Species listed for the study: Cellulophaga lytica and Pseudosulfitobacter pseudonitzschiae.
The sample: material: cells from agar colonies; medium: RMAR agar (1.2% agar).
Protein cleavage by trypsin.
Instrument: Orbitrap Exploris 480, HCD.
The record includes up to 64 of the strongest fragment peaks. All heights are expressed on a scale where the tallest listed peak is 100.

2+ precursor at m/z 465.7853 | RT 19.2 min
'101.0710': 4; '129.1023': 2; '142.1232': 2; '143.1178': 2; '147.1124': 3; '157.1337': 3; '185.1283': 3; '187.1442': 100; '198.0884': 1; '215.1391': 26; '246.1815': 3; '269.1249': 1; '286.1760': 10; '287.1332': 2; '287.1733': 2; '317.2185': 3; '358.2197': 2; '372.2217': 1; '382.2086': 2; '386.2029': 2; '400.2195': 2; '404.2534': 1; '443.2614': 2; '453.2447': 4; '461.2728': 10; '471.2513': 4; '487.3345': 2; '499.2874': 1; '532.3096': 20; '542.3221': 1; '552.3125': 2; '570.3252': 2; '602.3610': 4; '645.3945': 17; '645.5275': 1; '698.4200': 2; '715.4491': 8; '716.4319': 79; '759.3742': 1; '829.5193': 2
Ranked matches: {"TIALAGSAVK": 0.99}
Mods: none | Formula: C41H75N11O13 | Theoretical neutral mass: 929.5546 Da | Bonds covered: 9 of 9 | Source protein: Na(+)-translocating NADH-quinone reductase subunit A (nqrA, F0RB65) | Protein positions: 262-271 | Organism: Cellulophaga lytica | Measured neutral mass: 929.556 Da | Order taken from the database: none
Fragment annotation: 129.1023 = y1-18, 147.1124 = y1, 157.1337 = internal-IA-28, 185.1283 = internal-IA, 187.1442 = a2, 215.1391 = b2, 246.1815 = y2, 286.1760 = b3, 287.1332 = internal-AGSA, 317.2185 = y3, 404.2534 = y4, 443.2614 = y5-18, 461.2728 = y5, 532.3096 = y6, 645.3945 = y7, 698.4200 = y8-18, 716.4319 = y8, 829.5193 = y9